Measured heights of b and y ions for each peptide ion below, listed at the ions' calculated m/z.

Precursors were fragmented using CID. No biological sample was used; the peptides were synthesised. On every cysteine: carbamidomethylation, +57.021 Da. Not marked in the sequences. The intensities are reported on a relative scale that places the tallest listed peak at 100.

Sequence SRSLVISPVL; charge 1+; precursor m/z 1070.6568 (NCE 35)
328.223: 6 (y3);
331.172: 7 (b3);
415.255: 12 (y4);
444.257: 10 (b4);
528.339: 4 (y5);
543.325: 30 (b5);
627.408: 6 (y6);
656.409: 49 (b6);
740.492: 4 (y7);
743.441: 61 (b7);
827.524: 4 (y8);
840.494: 15 (b8);
939.562: 100 (b9);
983.625: 17 (y9)

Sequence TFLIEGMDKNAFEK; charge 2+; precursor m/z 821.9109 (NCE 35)
249.123: 15 (b2);
276.155: 4 (y2);
362.207: 29 (b3);
423.224: 8 (y3);
475.292: 8 (b4);
491.737: 6 (y8++);
494.261: 6 (y4);
520.247: 6 (y9++);
584.769: 11 (y10++);
604.334: 7 (b5);
608.304: 13 (y5);
610.803: 3 (b11++);
641.311: 37 (y11++);
661.356: 5 (b6);
684.337: 3 (b12++);
697.853: 65 (y12++);
736.399: 42 (y6);
748.858: 5 (b13++);
771.387: 10 (y13++);
792.396: 7 (b7);
851.426: 18 (y7);
907.423: 12 (b8);
982.466: 14 (y8);
1035.518: 4 (b9);
1039.488: 100 (y9);
1149.561: 6 (b10);
1168.530: 84 (y10);
1220.598: 16 (b11);
1281.614: 32 (y11);
1367.666: 13 (b12);
1394.698: 8 (y12);
1496.709: 17 (b13)

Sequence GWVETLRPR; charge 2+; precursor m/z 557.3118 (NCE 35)
175.119: 16 (y1);
244.108: 100 (b2);
271.182: 5 (y4++);
272.172: 56 (y2);
321.706: 49 (y5++);
343.176: 17 (b3);
386.227: 16 (y6++);
421.730: 1 (b7++);
428.273: 28 (y3);
435.761: 59 (y7++);
470.256: 6 (b8++);
472.219: 19 (b4);
528.801: 57 (y8++);
541.357: 38 (y4);
573.267: 6 (b5);
642.405: 56 (y5);
686.351: 8 (b6);
771.447: 42 (y6);
842.452: 69 (b7);
870.516: 22 (y7);
939.505: 12 (b8)

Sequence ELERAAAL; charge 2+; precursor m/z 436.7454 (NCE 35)
132.102: 42 (y1);
203.139: 100 (y2);
243.134: 7 (b2);
274.176: 4 (y3);
345.213: 11 (y4);
371.198: 47 (b7++);
372.177: 9 (b3);
501.314: 13 (y5);
599.315: 4 (b5);
630.357: 18 (y6);
670.352: 29 (b6);
741.389: 40 (b7)

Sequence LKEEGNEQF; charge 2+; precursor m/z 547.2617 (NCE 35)
166.086: 27 (y1);
242.186: 29 (b2);
294.145: 25 (y2);
336.172: 1 (b6++);
371.229: 22 (b3);
400.693: 19 (b7++);
423.187: 15 (y3);
464.722: 95 (b8++);
490.720: 3 (y8++);
500.271: 57 (b4);
537.230: 6 (y4);
557.293: 10 (b5);
594.252: 31 (y5);
671.336: 32 (b6);
723.294: 15 (y6);
800.378: 59 (b7);
852.337: 42 (y7);
928.437: 100 (b8);
980.432: 6 (y8)

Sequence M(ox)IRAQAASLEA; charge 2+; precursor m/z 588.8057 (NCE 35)
219.098: 6 (y2);
261.127: 1 (b2);
332.182: 4 (y3);
417.228: 2 (b3);
419.214: 7 (y4);
423.219: 6 (b8++);
458.746: 2 (y9++);
479.761: 17 (b9++);
488.265: 3 (b4);
490.251: 3 (y5);
515.288: 8 (y10++);
544.282: 100 (b10++);
561.288: 9 (y6);
616.324: 5 (b5);
687.361: 7 (b6);
689.346: 2 (y7);
758.398: 26 (b7);
760.384: 3 (y8);
845.430: 16 (b8);
916.485: 2 (y9);
958.514: 33 (b9);
1029.569: 4 (y10)

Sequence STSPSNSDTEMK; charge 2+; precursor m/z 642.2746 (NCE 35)
276.119: 1 (b3);
278.153: 4 (y2);
504.719: 68 (y9++);
508.244: 4 (y4);
548.235: 100 (y10++);
574.247: 1 (b6);
598.759: 2 (y11++);
623.271: 3 (y5);
710.303: 5 (y6);
776.306: 2 (b8);
824.345: 4 (y7);
911.378: 4 (y8);
1006.396: 3 (b10);
1008.430: 50 (y9);
1095.462: 19 (y10);
1137.436: 2 (b11)

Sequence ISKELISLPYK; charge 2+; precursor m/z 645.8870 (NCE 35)
201.123: 2 (b2);
310.176: 5 (y2);
329.218: 6 (b3);
386.234: 2 (b7++);
407.229: 48 (y3);
442.776: 2 (b8++);
458.261: 27 (b4);
520.313: 25 (y4);
545.829: 100 (y9++);
571.345: 25 (b5);
572.834: 7 (b10++);
589.345: 63 (y10++);
607.345: 63 (y5);
684.429: 38 (b6);
720.429: 48 (y6);
771.461: 19 (b7);
833.513: 55 (y7);
884.545: 33 (b8);
962.556: 62 (y8);
981.598: 2 (b9);
1090.651: 9 (y9);
1144.661: 7 (b10);
1177.683: 4 (y10)

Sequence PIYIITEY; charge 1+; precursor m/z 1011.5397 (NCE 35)
374.207: 30 (b3);
412.171: 2 (y3);
487.292: 65 (b4);
525.255: 2 (y4);
600.376: 76 (b5);
638.340: 6 (y5);
701.423: 43 (b6);
801.403: 7 (y6);
830.466: 100 (b7)

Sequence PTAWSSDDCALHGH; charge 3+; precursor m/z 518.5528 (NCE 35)
199.108: 7 (b2);
270.145: 3 (b3);
347.658: 7 (y6++);
350.157: 1 (y3);
405.172: 19 (y7++);
456.224: 12 (b4);
462.685: 7 (y8++);
463.241: 4 (y4);
506.201: 16 (y9++);
543.256: 4 (b5);
549.717: 25 (y10++);
630.288: 2 (b6);
642.757: 50 (y11++);
671.280: 5 (b12++);
678.275: 100 (y12++);
694.309: 6 (y6);
699.791: 3 (b13++);
728.799: 46 (y13++);
745.315: 5 (b7);
809.336: 3 (y7);
860.342: 6 (b8);
924.363: 2 (y8);
1011.395: 2 (y9);
1098.427: 3 (y10)

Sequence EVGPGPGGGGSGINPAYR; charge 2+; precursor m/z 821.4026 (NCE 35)
338.182: 2 (y2);
506.272: 24 (y4);
601.799: 14 (y13++);
620.315: 17 (y5);
630.310: 3 (y14++);
651.310: 1 (b8);
678.836: 65 (y15++);
707.347: 100 (y16++);
733.399: 2 (y6);
756.881: 2 (y17++);
790.421: 8 (y7);
852.385: 2 (b11);
877.453: 4 (y8);
909.406: 1 (b12);
934.474: 6 (y9);
991.496: 7 (y10);
1022.490: 4 (b13);
1048.517: 7 (y11);
1105.538: 2 (y12);
1136.533: 6 (b14);
1202.591: 8 (y13);
1259.613: 1 (y14);
1467.686: 1 (b17)

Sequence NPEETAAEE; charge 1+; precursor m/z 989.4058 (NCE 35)
470.188: 6 (b4);
520.225: 1 (y5);
571.236: 5 (b5);
642.273: 22 (b6);
649.268: 4 (y6);
713.310: 50 (b7);
778.310: 1 (y7);
842.353: 100 (b8);
875.363: 13 (y8)